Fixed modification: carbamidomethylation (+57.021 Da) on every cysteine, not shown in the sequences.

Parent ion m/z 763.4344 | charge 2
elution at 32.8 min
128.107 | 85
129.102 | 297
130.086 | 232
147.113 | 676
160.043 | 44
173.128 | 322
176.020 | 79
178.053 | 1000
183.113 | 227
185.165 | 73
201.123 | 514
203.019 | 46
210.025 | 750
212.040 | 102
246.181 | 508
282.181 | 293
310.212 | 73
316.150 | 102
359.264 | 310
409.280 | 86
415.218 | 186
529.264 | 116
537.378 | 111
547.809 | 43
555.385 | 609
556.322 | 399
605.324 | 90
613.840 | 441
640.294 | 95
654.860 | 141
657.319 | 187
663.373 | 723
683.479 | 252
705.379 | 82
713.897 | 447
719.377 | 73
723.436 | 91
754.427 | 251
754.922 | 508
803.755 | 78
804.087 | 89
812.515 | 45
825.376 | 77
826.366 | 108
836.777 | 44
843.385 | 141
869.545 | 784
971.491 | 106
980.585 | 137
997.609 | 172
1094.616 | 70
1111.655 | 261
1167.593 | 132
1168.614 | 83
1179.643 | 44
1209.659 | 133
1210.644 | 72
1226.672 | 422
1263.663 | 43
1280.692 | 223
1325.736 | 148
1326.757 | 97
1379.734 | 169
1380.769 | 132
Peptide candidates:
1) VTVDNQGEKPVLVK | high
Modified residues: none
Formula: C67H116N18O22
Share of listed intensity explained: 75%
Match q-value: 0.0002
Source protein: Pogo transposable element with KRAB domain (POGK, Q9P215)
Peak identities:
- 869.545: y8
- 663.373: y12++
- 147.113: y1
- 555.385: y5
- 201.123: b2
- 246.181: y2
- 754.922: precursor-NH3++
- 713.897: y13++
- 613.840: y11++
- 1226.672: y11
- 556.322: y10++
- 173.128: a2
- 359.264: y3
- 129.102: y1-H2O
- 282.181: b3-H2O
- 1111.655: y10
- 683.479: y6
- 754.427: precursor-H2O++
- 130.086: y1-NH3
- 183.113: b2-H2O
- 1280.692: b12
- 657.319: b6
- 415.218: b4
- 997.609: y9
- 1325.736: y12
- 843.385: b8
- 654.860: y12-NH3++
- 980.585: y9-NH3
- 1167.593: b11
- 529.264: b5
- 316.150: int(TVD)
- 640.294: b6-NH3
- 605.324: y11-NH3++
- 409.280: int(PVLV)
- 705.379: y13-NH3++
- 825.376: b8-H2O
- 310.212: int(PVL)
- 1094.616: y10-NH3
- 812.515: y7
- 1263.663: b12-NH3
- 547.809: y10-NH3++

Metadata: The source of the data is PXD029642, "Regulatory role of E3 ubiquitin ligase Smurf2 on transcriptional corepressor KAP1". The sample was obtained from Homo sapiens. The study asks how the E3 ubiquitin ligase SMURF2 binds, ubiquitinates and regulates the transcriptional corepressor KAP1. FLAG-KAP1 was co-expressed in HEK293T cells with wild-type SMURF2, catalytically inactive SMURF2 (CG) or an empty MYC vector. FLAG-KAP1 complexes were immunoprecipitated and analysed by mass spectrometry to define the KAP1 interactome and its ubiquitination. Experimental condition: strain: HEK293T; material: cells; genotype: FLAG-KAP1 overexpression. Protease for the digest: trypsin. Note that the data were acquired on Q Exactive with HCD fragmentation.